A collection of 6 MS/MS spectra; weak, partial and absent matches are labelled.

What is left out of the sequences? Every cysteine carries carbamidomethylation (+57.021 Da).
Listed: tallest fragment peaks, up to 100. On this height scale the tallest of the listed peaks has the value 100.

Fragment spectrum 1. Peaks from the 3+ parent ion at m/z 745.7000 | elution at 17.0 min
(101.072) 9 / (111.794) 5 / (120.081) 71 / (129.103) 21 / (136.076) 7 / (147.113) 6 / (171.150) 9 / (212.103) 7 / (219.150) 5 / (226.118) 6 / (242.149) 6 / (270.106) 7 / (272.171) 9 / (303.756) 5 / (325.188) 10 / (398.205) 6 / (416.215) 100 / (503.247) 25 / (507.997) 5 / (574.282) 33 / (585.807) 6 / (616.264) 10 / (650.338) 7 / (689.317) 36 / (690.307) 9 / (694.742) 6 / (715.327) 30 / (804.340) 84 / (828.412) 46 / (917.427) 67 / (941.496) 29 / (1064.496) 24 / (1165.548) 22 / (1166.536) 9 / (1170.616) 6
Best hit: DKDQEVLLQTFLDDASPGDK at M+1
Confidence: 90%
Not ruled out: -
PTMs: none
Backbone bonds with an ion: 13 of 19
Protein's organism: Homo sapiens
Order taken from the database: D1-E5, P17-D19
Peak assignments: y1 +K = 147.113; y4 +PGD = 416.215; y5 +S = 503.247; y6 +A = 574.282; y7 +D = 689.317; y8 +D = 804.340; y9 +L = 917.427; y10 +F = 1064.496; y11 +T = 1165.548; b5 = 616.264; b6 +V = 715.327; b7 +L = 828.412; b8 +L = 941.496; b10 +QT = 1170.616; b10^2 = 585.807; y1-H2O = 129.103; y4-H2O = 398.205; b2-H2O = 226.118; b11-H2O^2 = 650.338; int(LQ) = 242.149; imm Q = 101.072; imm F = 120.081

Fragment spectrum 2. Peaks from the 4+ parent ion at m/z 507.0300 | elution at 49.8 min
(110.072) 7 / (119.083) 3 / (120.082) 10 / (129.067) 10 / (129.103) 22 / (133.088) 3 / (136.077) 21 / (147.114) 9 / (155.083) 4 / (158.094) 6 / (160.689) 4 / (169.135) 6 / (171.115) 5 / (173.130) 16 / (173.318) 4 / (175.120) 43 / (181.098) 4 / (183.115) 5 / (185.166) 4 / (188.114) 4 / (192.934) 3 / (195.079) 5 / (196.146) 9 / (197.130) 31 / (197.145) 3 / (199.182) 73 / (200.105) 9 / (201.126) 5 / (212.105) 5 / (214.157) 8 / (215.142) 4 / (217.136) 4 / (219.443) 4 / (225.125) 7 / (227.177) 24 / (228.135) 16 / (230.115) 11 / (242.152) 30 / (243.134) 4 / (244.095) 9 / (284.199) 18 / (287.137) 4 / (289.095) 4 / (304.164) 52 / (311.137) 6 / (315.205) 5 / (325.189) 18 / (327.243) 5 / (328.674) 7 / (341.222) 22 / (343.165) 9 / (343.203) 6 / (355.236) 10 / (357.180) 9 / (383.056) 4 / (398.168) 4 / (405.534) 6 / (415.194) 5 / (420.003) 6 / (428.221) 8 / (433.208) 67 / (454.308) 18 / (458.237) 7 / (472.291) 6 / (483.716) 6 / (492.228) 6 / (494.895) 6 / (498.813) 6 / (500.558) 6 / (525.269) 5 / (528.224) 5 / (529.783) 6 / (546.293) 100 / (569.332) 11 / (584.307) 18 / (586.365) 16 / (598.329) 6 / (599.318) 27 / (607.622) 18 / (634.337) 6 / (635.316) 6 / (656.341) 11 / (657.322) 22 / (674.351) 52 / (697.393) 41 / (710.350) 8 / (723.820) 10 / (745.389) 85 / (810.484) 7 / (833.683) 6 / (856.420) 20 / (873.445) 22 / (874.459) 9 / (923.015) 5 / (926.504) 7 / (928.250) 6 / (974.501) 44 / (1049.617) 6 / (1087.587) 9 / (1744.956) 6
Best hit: IIGAVDQIQLTQAQLEER
Confidence: 90%
Not ruled out: -
PTMs: none
Mass error: +0.3 ppm
Backbone bonds with an ion: 16 of 17
Protein's organism: Homo sapiens
Order taken from the database: none
Peak assignments: y1 +R = 175.120; y2 +E = 304.164; y3 +E = 433.208; y4 +L = 546.293; y5 +Q = 674.351; y6 +A = 745.389; y7 +Q = 873.445; y8 +T = 974.501; y9 +L = 1087.587; b2 +II = 227.177; b3 +G = 284.199; b4 +A = 355.236; b5 +V = 454.308; b6 +D = 569.332; b7 +Q = 697.393; b8 +I = 810.484; y1-NH3 = 158.094; y2-NH3 = 287.137; y3-H2O = 415.194; y5-H2O = 656.341; y5-NH3 = 657.322; y5-H2O^2 = 328.674; y7-NH3 = 856.420; y7-H2O^2 = 428.221; y10-H2O^2 = 599.318; a2 = 199.182; a4 = 327.243; int(GA) = 129.067; int(IG) = 171.115; int(LT-H2O) = 197.130; int(QA) = 200.105; int(TQ-H2O) = 212.105; int(QI-CO) = 214.157; int(LT) = 215.142; int(LE-H2O) = 225.125; int(GAV) = 228.135; int(TQ) = 230.115; int(QI) = 242.152; int(LE) = 243.134; int(DQ) = 244.095; int(QLT-H2O) = 325.189; int(IGAV) = 341.222; int(VDQ) = 343.165; int(QLT) = 343.203; int(DQI) = 357.180

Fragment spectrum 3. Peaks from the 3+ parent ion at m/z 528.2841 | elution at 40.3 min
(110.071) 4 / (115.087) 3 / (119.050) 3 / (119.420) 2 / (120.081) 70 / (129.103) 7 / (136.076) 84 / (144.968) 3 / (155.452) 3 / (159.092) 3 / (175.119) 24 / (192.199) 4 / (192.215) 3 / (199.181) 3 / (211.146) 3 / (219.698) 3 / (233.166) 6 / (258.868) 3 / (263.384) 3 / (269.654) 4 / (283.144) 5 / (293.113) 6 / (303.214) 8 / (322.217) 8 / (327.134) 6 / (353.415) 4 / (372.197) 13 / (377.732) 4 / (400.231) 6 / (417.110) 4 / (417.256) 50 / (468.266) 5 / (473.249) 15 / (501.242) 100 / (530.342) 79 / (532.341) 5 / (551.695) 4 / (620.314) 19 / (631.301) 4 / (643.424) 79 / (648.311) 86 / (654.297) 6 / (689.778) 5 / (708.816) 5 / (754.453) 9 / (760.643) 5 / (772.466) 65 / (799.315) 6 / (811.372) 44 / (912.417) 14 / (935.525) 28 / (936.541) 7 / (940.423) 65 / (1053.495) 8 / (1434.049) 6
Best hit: RSQEFYELLNKR
Confidence: 99%
Not ruled out: -
PTMs: none
Mass error: +2.6 ppm
Backbone bonds with an ion: 9 of 11
Protein's organism: Homo sapiens
Order taken from the database: R1-Q3
Peak assignments: y1 +R = 175.119; y2 +K = 303.214; y3 +N = 417.256; y4 +L = 530.342; y5 +L = 643.424; y5^2 = 322.217; y6 +E = 772.466; y7 +Y = 935.525; y7^2 = 468.266; b3 +RSQ = 372.197; b4 +E = 501.242; b5 +F = 648.311; b6 +Y = 811.372; b7 +E = 940.423; b8 +L = 1053.495; y3-NH3 = 400.231; y6-H2O = 754.453; y6-H2O^2 = 377.732; a4 = 473.249; a5 = 620.314; a7 = 912.417; int(YE) = 293.113; imm F = 120.081; imm Y = 136.076

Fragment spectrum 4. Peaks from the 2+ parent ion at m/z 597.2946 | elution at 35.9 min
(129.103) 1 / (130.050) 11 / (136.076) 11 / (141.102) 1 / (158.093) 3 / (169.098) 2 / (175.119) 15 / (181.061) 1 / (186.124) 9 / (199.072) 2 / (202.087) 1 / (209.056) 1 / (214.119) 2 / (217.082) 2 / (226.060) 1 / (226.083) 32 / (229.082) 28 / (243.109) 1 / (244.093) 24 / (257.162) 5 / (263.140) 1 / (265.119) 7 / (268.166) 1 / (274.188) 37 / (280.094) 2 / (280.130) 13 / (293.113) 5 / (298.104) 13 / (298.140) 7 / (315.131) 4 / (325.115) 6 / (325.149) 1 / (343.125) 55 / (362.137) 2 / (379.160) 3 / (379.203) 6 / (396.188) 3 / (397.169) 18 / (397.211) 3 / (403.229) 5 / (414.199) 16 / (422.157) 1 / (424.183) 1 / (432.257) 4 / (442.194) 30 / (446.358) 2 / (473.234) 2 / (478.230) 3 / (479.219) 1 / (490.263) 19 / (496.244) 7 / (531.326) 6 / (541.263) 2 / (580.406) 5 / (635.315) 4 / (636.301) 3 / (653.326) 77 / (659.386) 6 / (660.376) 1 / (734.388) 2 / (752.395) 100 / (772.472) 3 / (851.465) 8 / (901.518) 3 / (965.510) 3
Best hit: [+42.0106]-GENVVYSEVR
Confidence: 99%
Not ruled out: -
PTMs: acetylation on the N-terminus
Mass error: +1.9 ppm
Backbone bonds with an ion: 8 of 9
Protein's organism: Homo sapiens
Order taken from the database: G1-E2
Peak assignments: y1 +R = 175.119; y2 +V = 274.188; y3 +E = 403.229; y4 +S = 490.263; y5 +Y = 653.326; y6 +V = 752.395; y7 +V = 851.465; y8 +N = 965.510; b2 +[+42.0106]-GE = 229.082; b3 +N = 343.125; b4 +V = 442.194; b5 +V = 541.263; y1-NH3 = 158.093; y2-NH3 = 257.162; y4-NH3 = 473.234; y5-H2O = 635.315; y5-NH3 = 636.301; y6-H2O = 734.388; b3-H2O = 325.115; b4-H2O = 424.183; a3 = 315.131; a4 = 414.199; int(NV-CO) = 186.124; int(SE-H2O) = 199.072; int(NV) = 214.119; int(SE) = 217.082; int(EN-H2O) = 226.083; int(EN) = 244.093; int(VY) = 263.140; imm Y = 136.076

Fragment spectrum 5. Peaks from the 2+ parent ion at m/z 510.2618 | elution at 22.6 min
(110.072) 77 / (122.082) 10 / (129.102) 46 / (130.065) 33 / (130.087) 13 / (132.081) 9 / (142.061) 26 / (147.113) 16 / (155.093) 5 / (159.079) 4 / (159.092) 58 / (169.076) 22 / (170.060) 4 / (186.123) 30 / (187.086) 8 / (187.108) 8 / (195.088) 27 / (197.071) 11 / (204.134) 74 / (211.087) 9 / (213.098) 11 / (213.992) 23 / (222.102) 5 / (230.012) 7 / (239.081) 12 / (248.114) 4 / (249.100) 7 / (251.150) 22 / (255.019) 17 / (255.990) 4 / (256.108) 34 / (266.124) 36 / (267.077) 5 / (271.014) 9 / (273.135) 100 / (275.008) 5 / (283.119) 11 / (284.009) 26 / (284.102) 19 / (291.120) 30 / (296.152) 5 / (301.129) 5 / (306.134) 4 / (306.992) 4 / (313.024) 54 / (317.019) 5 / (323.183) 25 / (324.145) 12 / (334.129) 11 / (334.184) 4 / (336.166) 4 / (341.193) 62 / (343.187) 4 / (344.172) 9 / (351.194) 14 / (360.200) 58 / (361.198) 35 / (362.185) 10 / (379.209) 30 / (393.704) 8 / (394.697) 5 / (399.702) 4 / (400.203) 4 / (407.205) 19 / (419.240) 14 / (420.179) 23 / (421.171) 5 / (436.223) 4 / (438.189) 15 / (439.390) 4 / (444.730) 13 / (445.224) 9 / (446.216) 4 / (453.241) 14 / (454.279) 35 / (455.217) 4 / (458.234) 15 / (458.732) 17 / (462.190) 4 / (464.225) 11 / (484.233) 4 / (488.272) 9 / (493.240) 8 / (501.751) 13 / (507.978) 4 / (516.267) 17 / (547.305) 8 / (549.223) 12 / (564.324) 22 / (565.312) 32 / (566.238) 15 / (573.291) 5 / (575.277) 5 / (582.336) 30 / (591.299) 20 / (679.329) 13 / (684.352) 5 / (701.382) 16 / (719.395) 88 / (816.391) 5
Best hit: NWHQLHGK
Confidence: 99%
Not ruled out: -
PTMs: none
Mass error: -0.6 ppm
Backbone bonds with an ion: 7 of 7
Protein's organism: Homo sapiens
Order taken from the database: none
Peak assignments: y1 +K = 147.113; y2 +G = 204.134; y3 +H = 341.193; y4 +L = 454.279; y5 +Q = 582.336; y6 +H = 719.395; y6^2 = 360.200; y7^2 +W = 453.241; b2 +NW = 301.129; b3 +H = 438.189; b5 +QL = 679.329; b6 +H = 816.391; y1-H2O = 129.102; y1-NH3 = 130.087; y2-H2O = 186.123; y2-NH3 = 187.108; y3-H2O = 323.183; y5-NH3 = 565.312; y7-NH3^2 = 444.730; b2-H2O = 283.119; b2-NH3 = 284.102; b3-H2O = 420.179; b4-NH3 = 549.223; a2 = 273.135; p-NH3^2 = 501.751; int(HG) = 195.088; int(LH) = 251.150; int(HQ) = 266.124; int(WH-CO) = 296.152; int(WH) = 324.145; int(HQL) = 379.209; int(HQLH) = 516.267; imm H = 110.072; imm W = 159.092

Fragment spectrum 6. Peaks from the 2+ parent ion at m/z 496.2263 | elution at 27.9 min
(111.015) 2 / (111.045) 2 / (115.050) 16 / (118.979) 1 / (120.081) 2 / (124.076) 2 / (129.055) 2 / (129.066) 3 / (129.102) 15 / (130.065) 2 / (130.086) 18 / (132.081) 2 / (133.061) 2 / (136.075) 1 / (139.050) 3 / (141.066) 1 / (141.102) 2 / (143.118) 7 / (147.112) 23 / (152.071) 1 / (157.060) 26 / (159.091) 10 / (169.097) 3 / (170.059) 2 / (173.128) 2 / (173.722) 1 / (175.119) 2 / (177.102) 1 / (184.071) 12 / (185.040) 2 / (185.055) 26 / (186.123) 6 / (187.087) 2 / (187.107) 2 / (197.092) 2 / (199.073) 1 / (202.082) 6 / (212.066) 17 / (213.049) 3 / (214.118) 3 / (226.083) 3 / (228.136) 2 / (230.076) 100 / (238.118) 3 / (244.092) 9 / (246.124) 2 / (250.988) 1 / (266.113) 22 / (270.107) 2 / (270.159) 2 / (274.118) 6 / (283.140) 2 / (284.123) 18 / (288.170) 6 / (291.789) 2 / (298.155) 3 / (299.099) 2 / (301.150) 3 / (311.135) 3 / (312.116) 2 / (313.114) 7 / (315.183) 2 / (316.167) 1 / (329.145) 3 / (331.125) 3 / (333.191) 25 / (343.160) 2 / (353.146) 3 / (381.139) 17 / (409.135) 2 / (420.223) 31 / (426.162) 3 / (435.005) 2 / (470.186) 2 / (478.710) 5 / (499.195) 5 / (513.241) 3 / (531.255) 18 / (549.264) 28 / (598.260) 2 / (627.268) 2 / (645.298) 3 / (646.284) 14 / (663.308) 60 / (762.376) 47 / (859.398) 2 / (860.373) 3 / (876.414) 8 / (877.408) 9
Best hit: NN[+0.9840]VNESWK
Confidence: 65%
Not ruled out: N[+0.9840]NVNESWK, 30%
Localization is not certain.
Protein's organism: Homo sapiens
Peak assignments, taking the likeliest candidate: y1 +K = 147.112; y2 +W = 333.191; y3 +S = 420.223; y4 +E = 549.264; y5 +N = 663.308; y6 +V = 762.376; y7 +N[+0.9840] = 877.408; b2 +NN[+0.9840] = 230.076; b3 +V = 329.145; y1-H2O = 129.102; y1-NH3 = 130.086; y2-H2O = 315.183; y2-NH3 = 316.167; y4-H2O = 531.255; y5-H2O = 645.298; y5-NH3 = 646.284; y7-H2O = 859.398; y7-NH3 = 860.373; b2-H2O = 212.066; b2-NH3 = 213.049; b3-H2O = 311.135; b3-NH3 = 312.116; b4-NH3 = 426.162; a2 = 202.082; a3 = 301.150; int(VN-CO) = 186.123; int(VN) = 214.118; int(NE-H2O) = 226.083; int(NE) = 244.092; int(SW-CO) = 246.124; int(SW) = 274.118; int(NES-H2O) = 313.114; int(NES) = 331.125; int(VNE) = 343.160; imm W = 159.091

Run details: Sample origin: Homo sapiens. Protease: trypsin. Note that fragmentation was by HCD.